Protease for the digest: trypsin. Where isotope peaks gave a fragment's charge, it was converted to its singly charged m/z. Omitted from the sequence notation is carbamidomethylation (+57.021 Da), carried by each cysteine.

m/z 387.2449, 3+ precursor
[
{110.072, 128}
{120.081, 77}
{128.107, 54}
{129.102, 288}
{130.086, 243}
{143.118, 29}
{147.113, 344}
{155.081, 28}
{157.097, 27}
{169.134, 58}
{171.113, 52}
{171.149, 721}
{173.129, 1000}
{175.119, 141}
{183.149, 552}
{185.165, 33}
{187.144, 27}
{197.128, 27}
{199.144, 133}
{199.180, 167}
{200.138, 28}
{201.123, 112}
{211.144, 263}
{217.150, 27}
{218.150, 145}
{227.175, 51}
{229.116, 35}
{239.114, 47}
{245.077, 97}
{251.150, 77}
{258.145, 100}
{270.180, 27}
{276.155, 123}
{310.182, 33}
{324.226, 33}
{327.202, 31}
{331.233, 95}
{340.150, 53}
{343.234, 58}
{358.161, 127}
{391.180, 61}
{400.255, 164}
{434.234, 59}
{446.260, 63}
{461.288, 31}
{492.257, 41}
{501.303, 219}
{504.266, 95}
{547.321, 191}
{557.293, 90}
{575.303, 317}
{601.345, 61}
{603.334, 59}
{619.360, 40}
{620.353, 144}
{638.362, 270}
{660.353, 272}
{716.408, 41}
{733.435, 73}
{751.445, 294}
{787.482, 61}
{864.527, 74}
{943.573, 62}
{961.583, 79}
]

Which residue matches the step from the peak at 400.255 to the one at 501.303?
Observed difference: 101.048. Matching residue: threonine (T). Residue mass: 101.048.

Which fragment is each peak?
y1: 147.113
y3: 343.234
y4: 400.255
y5: 501.303
y6: 638.362
y7: 751.445
y8: 864.527
y9: 961.583
b2: 199.144
y1-H2O: 129.102
y1-NH3: 130.086
y6-H2O: 620.353
y7-H2O: 733.435
y9-H2O: 943.573
a2: 171.149
internal-PII: 324.226
internal-PIIH: 461.288
internal-PIIHTG: 619.360
imm H: 110.072

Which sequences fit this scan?
VVPIIHTGPVK
Confidence: 0.99

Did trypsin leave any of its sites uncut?
Missed sites: 0.

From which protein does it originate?
Heat shock protein (SFRICE022535.2, A0A2H1WH29, Spodoptera frugiperda), residues 157 to 167; number of other genes with the same peptide: 2.